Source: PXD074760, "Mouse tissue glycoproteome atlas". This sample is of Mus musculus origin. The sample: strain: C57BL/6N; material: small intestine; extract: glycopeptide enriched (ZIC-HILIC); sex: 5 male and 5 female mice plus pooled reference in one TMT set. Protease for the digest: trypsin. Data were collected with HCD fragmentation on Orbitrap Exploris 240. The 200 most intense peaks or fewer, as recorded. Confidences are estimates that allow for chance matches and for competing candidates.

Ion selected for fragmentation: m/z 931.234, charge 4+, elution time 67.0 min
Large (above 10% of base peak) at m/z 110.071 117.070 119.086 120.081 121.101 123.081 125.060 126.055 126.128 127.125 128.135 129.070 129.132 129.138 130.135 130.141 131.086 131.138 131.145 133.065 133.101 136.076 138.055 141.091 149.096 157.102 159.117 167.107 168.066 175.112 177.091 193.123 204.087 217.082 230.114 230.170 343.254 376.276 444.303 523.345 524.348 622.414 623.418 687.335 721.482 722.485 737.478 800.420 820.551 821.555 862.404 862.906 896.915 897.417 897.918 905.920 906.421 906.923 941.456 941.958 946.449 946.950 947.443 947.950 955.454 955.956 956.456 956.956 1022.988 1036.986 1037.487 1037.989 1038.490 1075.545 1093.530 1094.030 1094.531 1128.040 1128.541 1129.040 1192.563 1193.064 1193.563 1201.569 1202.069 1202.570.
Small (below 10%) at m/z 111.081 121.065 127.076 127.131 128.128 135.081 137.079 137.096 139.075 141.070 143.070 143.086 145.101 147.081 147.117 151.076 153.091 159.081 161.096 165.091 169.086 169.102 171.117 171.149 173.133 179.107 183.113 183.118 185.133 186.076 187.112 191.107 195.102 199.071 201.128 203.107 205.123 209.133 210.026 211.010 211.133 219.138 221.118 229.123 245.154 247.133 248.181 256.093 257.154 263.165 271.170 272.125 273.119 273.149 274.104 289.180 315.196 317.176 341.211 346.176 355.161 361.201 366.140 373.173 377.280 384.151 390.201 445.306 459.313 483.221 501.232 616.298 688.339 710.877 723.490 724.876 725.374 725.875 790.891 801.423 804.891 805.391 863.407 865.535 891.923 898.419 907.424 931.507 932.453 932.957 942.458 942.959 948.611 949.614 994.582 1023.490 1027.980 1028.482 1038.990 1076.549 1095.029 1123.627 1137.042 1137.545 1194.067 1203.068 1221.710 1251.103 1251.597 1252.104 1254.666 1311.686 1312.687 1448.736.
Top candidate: (+229.16)-LTPPVQEEMGHC(+57.02)DSVYLSEVGDTQVVVFK(+229.16)
Reliability: very high
Modifications: a TMT 6/10/11-plex tag on the N-terminus, carbamidomethylation on C12 and a TMT 6/10/11-plex tag on K29
Theoretical neutral mass: 3720.8785 Da
Share of listed intensity explained: 67%
Backbone bonds with an ion: 24 of 28
Stretches of unproven order: P3-V5, G21-T23
Fragment assignments: {"110.07": "H immonium", "120.08": "F immonium", "126.13": "reporter", "127.13": "reporter", "127.13": "reporter", "128.13": "reporter", "128.14": "reporter", "129.13": "reporter", "129.14": "reporter", "130.14": "reporter", "130.14": "reporter", "131.14": "reporter", "131.15": "reporter", "136.08": "Y immonium", "137.08": "Y immonium+i", "199.07": "int(SE-H2O)", "217.08": "int(SE)", "230.11": "int(TQ)", "230.17": "tag ion", "256.09": "int(GDT-H2O)", "272.13": "int(VGD)", "274.10": "int(GDT)", "343.25": "b1", "373.17": "int(SEVG)", "376.28": "y1", "377.28": "y1+i", "444.30": "b2", "445.31": "b2+i", "523.35": "y2", "524.35": "y2+i", "622.41": "y3", "623.42": "y3+i", "721.48": "y4", "722.49": "y4+i", "723.49": "y4+2i", "724.88": "b11^2", "725.37": "b11^2+i", "725.88": "b11^2+2i", "737.48": "b5", "804.89": "b12^2", "805.39": "b12^2+i", "820.55": "y5", "821.56": "y5+i", "862.40": "b13^2", "862.91": "b13^2+i", "863.41": "b13^2+2i", "865.54": "b6", "896.92": "b14-H2O^2", "897.42": "b14-H2O^2+i", "897.92": "b14-H2O^2+2i", "898.42": "b14-H2O^2+3i", "905.92": "b14^2", "906.42": "b14^2+i", "906.92": "b14^2+2i", "907.42": "b14^2+3i", "946.45": "b15-H2O^2", "946.95": "b15-H2O^2+i", "948.61": "y6", "949.61": "y6+i", "955.45": "b15^2", "955.96": "b15^2+i", "956.46": "b15^2+2i", "956.96": "b15^2+3i", "994.58": "b7", "1027.98": "b16-H2O^2", "1028.48": "b16-H2O^2+i", "1036.99": "b16^2", "1037.49": "b16^2+i", "1037.99": "b16^2+2i", "1038.49": "b16^2+3i", "1093.53": "b17^2", "1094.03": "b17^2+i", "1094.53": "b17^2+2i", "1095.03": "b17^2+3i", "1123.63": "b8", "1128.04": "b18-H2O^2", "1128.54": "b18-H2O^2+i", "1129.04": "b18-H2O^2+2i", "1137.04": "b18^2", "1137.55": "b18^2+i", "1192.56": "b19-H2O^2", "1193.06": "b19-H2O^2+i", "1193.56": "b19-H2O^2+2i", "1194.07": "b19-H2O^2+3i", "1201.57": "b19^2", "1202.07": "b19^2+i", "1202.57": "b19^2+2i", "1203.07": "b19^2+3i", "1221.71": "y9", "1251.10": "b20^2", "1251.60": "b20^2+i", "1252.10": "b20^2+2i", "1254.67": "b9", "1311.69": "b10", "1312.69": "b10+i", "1448.74": "b11"}